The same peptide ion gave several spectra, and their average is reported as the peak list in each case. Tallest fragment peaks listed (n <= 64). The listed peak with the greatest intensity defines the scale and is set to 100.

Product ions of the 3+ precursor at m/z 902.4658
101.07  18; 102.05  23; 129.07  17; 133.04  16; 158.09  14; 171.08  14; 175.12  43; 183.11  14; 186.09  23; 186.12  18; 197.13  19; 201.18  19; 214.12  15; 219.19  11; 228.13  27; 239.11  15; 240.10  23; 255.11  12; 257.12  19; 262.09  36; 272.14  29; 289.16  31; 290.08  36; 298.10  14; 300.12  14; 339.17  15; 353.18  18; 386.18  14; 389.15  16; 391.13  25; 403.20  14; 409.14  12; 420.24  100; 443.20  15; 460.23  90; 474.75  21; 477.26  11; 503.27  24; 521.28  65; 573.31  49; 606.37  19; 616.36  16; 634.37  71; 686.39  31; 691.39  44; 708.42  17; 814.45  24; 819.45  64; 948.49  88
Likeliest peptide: [iTRAQ8plex]-DTLGQEINVTC[Carbamidomethyl]EVQQLLGNNR
Probability: 0.99
Modifications: an iTRAQ 8-plex tag on the N-terminus and carbamidomethylation on C11
Share of listed intensity explained: 81%
Cleavages seen: 13 of 20
From protein: ATP synthase subunit beta, chloroplastic (atpB, P19366)
Organism: Arabidopsis thaliana
Order not fixed by the main ion series: I7-Q14
What each peak is: 101.07 = Q immonium, 102.05 = E immonium, 133.04 = C(cam) immonium, 158.09 = y1-NH3+, 175.12 = y1+, 186.09 = GQ internal, 186.12 = NV-CO internal, 214.12 = NV internal, 228.13 = IN internal, 257.12 = QQ internal, 262.09 = TC[Carbamidomethyl] internal, 272.14 = y2-NH3+, 289.16 = y2+, 290.08 = C[Carbamidomethyl]E internal, 386.18 = y3-NH3+, 389.15 = C[Carbamidomethyl]EV internal, 391.13 = TC[Carbamidomethyl]E internal, 403.20 = y3+, 420.24 = b1+, 443.20 = y4-NH3+, 460.23 = y4+, 503.27 = b2-H2O+, 521.28 = b2+, 573.31 = y5+, 606.37 = a3+, 616.36 = b3-H2O+, 634.37 = b3+, 686.39 = y6+, 691.39 = b4+, 814.45 = y7+, 819.45 = b5+, 948.49 = b6+

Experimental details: The sample material stems from Arabidopsis thaliana. For these spectra the fragmentation method was HCD.